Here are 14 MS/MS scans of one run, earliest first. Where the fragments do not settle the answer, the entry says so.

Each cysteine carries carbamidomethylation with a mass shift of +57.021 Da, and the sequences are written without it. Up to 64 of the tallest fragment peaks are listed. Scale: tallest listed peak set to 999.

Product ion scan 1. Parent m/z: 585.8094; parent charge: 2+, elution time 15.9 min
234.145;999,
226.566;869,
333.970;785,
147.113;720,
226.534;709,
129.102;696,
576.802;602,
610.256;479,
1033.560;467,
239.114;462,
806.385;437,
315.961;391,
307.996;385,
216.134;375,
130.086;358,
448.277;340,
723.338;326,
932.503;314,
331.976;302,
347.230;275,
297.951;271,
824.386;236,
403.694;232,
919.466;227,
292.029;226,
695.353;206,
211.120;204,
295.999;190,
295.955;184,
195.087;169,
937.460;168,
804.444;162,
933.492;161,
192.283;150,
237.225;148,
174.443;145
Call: HTQENITLSK 0.99
Identified fragments:
ion	m/z
y1-H2O	129.102
y1-NH3	130.086
y1	147.113
a2	211.120
y2-H2O	216.134
y2	234.145
b2	239.114
y3	347.230
b7-H2O++	403.694
y4	448.277
precursor-H2O++	576.802
b5	610.256
b6	723.338
y7	804.444
b7-H2O	806.385
b7	824.386
b8-H2O	919.466
y8	932.503
b8	937.460
y9	1033.560

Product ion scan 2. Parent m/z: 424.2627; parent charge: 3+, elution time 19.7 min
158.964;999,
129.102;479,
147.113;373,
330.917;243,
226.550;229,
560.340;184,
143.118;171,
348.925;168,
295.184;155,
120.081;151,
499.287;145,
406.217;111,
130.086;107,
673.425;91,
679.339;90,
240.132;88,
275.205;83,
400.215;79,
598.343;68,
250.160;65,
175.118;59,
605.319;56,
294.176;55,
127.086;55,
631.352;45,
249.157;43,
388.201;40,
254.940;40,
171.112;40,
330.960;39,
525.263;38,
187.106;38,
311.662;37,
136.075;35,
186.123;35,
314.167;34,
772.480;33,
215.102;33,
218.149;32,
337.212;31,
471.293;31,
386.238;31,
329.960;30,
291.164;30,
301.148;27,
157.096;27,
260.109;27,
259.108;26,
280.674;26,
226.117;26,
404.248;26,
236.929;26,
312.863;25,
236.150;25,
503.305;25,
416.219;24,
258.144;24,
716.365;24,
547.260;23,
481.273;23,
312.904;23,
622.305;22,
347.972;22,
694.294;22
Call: GKDVVVLGVEKK 0.99
Identified fragments:
ion	m/z
y1-H2O	129.102
y1-NH3	130.086
y1	147.113
b2	186.123
y2	275.205
y5++	280.674
b6-NH3++	291.164
b3	301.148
internal DVV	314.167
y6++	337.212
y3-H2O	386.238
b4	400.215
y3	404.248
a5	471.293
b5-H2O	481.273
b5	499.287
y5	560.340
y6	673.425
y7	772.480

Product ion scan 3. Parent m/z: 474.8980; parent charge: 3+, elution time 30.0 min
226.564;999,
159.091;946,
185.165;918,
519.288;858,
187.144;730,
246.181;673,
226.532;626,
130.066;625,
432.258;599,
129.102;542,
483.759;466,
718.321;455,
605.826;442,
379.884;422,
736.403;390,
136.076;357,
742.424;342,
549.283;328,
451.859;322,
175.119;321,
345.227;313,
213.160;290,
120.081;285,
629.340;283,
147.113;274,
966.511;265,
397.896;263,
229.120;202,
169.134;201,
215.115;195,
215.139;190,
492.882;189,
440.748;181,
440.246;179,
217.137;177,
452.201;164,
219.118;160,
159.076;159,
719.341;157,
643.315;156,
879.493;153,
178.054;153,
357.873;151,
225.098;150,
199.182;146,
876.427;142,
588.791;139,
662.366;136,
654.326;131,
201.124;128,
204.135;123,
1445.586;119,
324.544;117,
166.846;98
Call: M(+15.99)VREEGWSSLGR 0.99
Identified fragments:
ion	m/z
imm W	159.091
y1	175.119
y2-NH3	215.115
a2	219.118
y3	345.227
y4	432.258
y5	519.288
y10++	588.791
b6-CH4SO	654.326
b6	718.321

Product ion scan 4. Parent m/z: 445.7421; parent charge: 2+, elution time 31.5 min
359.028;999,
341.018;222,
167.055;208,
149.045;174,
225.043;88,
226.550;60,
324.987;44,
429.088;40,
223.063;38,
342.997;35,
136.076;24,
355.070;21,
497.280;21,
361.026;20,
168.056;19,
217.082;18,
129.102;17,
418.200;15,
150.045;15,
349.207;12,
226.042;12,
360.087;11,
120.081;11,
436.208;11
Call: LQMLTER 0.60
Identified fragments: no ion series assigned

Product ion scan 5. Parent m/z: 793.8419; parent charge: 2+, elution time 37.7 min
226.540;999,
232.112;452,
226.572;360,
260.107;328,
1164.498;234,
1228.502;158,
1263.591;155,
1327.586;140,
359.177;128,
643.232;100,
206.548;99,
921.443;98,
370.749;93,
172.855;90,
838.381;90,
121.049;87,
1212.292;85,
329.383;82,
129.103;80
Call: CVVCM(+15.99)EGPQFSTR 0.90
Identified fragments:
ion	m/z
a2	232.112
b2	260.107
b3	359.177
y8	921.443
y10	1228.502
y11	1327.586

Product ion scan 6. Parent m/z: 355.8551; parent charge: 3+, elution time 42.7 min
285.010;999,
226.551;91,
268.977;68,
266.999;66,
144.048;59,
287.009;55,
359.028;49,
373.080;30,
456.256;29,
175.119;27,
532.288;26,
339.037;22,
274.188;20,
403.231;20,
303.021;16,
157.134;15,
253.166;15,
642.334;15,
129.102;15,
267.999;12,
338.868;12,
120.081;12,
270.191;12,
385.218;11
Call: LRFDMEVR 0.90
Identified fragments:
ion	m/z
imm F	120.081
y1	175.119
b2-NH3	253.166
b2	270.191
y2	274.188
y3-H2O	385.218
y3	403.231
b4	532.288

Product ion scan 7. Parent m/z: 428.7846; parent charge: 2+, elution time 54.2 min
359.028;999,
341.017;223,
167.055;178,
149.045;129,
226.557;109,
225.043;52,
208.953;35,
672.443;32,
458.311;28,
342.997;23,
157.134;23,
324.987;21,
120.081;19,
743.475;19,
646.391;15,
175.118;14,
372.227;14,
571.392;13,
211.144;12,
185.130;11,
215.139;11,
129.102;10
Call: LATLIGIR 0.90
Identified fragments:
ion	m/z
a2	157.134
y1	175.118
b2	185.130
y4	458.311
y5	571.392
y6	672.443
y7	743.475

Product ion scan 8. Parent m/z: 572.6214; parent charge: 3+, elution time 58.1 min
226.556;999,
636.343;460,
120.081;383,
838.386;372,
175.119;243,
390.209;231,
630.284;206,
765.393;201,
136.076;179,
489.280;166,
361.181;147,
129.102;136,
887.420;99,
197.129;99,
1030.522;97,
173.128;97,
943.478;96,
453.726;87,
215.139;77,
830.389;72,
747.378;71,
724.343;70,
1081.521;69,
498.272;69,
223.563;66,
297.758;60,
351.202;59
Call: YREFGANLEFVTNR 0.99
Identified fragments:
ion	m/z
imm F	120.081
imm Y	136.076
y1	175.119
y3	390.209
y4	489.280
y5	636.343
b6	724.343
y6-H2O	747.378
y6	765.393
b7	838.386

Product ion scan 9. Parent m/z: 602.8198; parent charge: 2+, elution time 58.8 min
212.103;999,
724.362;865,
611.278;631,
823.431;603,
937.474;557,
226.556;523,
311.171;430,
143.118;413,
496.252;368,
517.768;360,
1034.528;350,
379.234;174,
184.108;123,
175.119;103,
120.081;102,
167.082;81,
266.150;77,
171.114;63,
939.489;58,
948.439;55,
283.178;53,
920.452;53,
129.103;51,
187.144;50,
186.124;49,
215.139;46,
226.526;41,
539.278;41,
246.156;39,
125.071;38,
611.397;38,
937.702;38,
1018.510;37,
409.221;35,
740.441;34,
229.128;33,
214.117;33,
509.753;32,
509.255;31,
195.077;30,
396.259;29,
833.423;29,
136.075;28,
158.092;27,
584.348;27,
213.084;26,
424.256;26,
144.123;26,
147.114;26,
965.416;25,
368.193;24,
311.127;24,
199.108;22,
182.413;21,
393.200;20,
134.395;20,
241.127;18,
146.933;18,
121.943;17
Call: GIPNVIDSYAR 0.99
Identified fragments:
ion	m/z
imm Y	136.075
a2	143.118
a2 13C	144.123
y1-NH3	158.092
b2	171.114
y1	175.119
internal PN-CO	184.108
internal NV-CO	186.124
internal PN	212.103
internal NV	214.117
y2-NH3	229.128
y2	246.156
internal PNV	311.171
y3	409.221
internal IPNV	424.256
y4	496.252
y9-NH3++	509.255
y9-NH3++ 13C	509.753
y9++	517.768
y5	611.278
y6	724.362
y7	823.431
y8-NH3	920.452
y8	937.474
y9	1034.528

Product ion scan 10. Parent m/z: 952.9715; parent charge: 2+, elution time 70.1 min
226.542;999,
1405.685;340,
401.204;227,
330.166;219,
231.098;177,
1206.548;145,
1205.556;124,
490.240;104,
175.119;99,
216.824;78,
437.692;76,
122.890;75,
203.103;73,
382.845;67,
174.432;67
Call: TEVAVSLNSNDATIWER 0.90
Identified fragments:
ion	m/z
y1	175.119
a2	203.103
b2	231.098
b3	330.166
b4	401.204
y3	490.240
y10	1205.556
y12	1405.685

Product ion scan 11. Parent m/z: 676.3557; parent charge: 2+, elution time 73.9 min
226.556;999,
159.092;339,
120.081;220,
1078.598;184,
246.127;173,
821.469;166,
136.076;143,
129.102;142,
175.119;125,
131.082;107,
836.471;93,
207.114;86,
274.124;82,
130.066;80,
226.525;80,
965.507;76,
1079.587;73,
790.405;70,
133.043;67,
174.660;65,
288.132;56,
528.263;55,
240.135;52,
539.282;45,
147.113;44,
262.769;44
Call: CLLESQVLSFR 0.90
Identified fragments:
ion	m/z
imm F	120.081
a1	133.043
y1	175.119
a2	246.127
b2	274.124
y7	836.471
y8	965.507
y9	1078.598

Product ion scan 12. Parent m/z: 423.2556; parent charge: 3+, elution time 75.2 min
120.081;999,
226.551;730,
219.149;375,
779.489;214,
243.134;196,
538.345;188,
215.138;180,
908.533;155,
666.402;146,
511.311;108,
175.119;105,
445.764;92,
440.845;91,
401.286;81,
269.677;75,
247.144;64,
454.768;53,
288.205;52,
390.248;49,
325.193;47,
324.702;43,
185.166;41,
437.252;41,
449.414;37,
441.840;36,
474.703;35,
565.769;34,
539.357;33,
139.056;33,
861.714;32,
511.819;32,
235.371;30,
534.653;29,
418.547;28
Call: FVLELQHLLR 0.99
Identified fragments:
ion	m/z
imm F	120.081
y1	175.119
internal LE-CO	215.138
a2	219.149
internal LE	243.134
b2	247.144
y4++	269.677
y2	288.205
y5-NH3++	325.193
y6++	390.248
y3	401.286
y7-H2O++	445.764
y7++	454.768
y8++	511.311
y4	538.345
y5	666.402
y6	779.489
y7	908.533

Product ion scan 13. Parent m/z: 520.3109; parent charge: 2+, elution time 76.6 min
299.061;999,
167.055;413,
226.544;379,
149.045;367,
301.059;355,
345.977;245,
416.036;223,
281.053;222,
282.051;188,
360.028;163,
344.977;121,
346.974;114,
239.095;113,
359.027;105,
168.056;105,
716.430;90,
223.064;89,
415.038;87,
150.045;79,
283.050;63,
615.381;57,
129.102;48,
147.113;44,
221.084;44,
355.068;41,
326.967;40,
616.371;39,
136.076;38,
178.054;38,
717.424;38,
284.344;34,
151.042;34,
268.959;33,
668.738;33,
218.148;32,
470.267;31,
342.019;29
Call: (-17.03)-QIVTGLNIAK 0.90
Identified fragments:
ion	m/z
y1-H2O	129.102
y1	147.113
y2	218.148
y6	615.381
y7	716.430

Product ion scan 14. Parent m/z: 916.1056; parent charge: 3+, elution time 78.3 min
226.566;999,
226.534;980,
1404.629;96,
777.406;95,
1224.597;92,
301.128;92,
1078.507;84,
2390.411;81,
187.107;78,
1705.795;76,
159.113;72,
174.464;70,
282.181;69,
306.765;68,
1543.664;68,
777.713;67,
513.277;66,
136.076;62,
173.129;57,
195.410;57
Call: VSLTENWLVYHYYDADASGVQSTK 0.60
Identified fragments:
ion	m/z
imm Y	136.076
a2	159.113
b2	187.107
b3-H2O	282.181
y8	777.406
y11	1078.507
y13	1404.629

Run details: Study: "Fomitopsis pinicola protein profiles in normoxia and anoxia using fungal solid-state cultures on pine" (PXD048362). The origin of the sample is Fomitopsis pinicola. Digested with trypsin. Acquired on Orbitrap Exploris 480.